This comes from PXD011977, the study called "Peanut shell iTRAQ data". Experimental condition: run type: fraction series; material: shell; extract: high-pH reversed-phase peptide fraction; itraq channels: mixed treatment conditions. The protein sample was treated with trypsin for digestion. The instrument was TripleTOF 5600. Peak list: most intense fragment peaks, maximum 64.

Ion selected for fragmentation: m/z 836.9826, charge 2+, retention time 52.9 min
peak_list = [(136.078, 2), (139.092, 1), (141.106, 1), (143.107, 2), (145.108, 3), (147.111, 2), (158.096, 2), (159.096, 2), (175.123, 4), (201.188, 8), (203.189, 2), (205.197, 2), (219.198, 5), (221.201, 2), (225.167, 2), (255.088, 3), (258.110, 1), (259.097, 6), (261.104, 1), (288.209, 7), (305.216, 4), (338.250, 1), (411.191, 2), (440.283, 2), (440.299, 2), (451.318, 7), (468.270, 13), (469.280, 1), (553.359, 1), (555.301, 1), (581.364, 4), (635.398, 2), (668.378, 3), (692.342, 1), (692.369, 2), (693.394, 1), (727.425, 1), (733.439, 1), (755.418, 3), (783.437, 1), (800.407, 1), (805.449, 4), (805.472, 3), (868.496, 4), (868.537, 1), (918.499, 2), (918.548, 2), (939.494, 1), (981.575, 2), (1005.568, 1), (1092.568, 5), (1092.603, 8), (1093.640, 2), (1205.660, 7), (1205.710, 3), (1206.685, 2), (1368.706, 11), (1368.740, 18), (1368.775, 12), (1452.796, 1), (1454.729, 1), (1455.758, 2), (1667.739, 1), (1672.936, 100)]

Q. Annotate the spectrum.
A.
* 288.209 = y2+
* 692.369 = y5+
* 805.449 = y6+
* 918.548 = y7+
* 1005.568 = y8+
* 1092.603 = y9+
* 1205.710 = y10+
* 468.270 = b1+
* 581.364 = b2+
* 668.378 = b3+
* 755.418 = b4+
* 868.496 = b5+
* 981.575 = b6+
* 1368.740 = b9-NH3+
* 440.283 = a1+
* 553.359 = a2+
* 727.425 = a4+
* 136.078 = Y immonium

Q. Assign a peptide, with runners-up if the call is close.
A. [+304.2054]-YLSSILFQELR
Confidence: 99%

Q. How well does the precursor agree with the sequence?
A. The deviation from the calculated m/z of 836.9824 is +0.2 ppm.

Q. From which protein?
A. Cysteine synthase (Ahy_B02g057294, A0A445ABL5), residues 360 to 370 (shared; other genes: 1).